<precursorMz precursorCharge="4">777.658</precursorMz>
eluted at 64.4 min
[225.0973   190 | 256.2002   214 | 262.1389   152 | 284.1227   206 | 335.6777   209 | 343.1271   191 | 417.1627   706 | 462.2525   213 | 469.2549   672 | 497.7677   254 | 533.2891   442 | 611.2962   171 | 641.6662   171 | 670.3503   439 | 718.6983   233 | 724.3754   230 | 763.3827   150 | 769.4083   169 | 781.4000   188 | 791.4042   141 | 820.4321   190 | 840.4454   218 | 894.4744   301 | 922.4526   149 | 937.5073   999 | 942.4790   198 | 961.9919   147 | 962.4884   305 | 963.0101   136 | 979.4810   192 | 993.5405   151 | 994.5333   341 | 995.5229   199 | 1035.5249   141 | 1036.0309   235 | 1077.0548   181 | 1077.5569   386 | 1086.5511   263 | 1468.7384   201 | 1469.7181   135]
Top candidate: (cam)-LLSHC(cam)LLVTLASHHPADFTPAVHASLDK (doubtful); or LLSHC(cam)LLVTLASH(cam)HPADFTPAVHASLDK (doubtful); or LLSHC(cam)LLVTLASHH(cam)PADFTPAVHASLDK (doubtful); or LLSH(cam)C(cam)LLVTLASHHPADFTPAVHASLDK (doubtful)
Same sequence; the site is what is uncertain.
Precursor neutral mass: 3106.603 Da
Fragment annotation (first sequence):
937.5073 y9+
469.2549 y9++
533.2891 y5+
670.3503 y6+
1077.5569 b19-H2O++ iso1
962.4884 b17++ iso1
894.4744 b7+
1036.0309 b18++ iso1
724.3754 b19+++
840.4454 y8+
256.2002 a2+
462.2525 y4+
335.6777 y6++
284.1227 int(PAD)
1468.7384 y14+
225.0973 int(SH)
820.4321 b14++
781.4000 b6+
1077.0548 b19-H2O++
641.6662 b17+++
769.4083 y7+
262.1389 y2+
993.5405 b8+
763.3827 b6-H2O+
961.9919 b17++
1035.5249 b18++

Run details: Conditions of this sample: genotype: wild type; material: lung. The peptides come from proteins digested with trypsin. Fragmentation technique: HCD.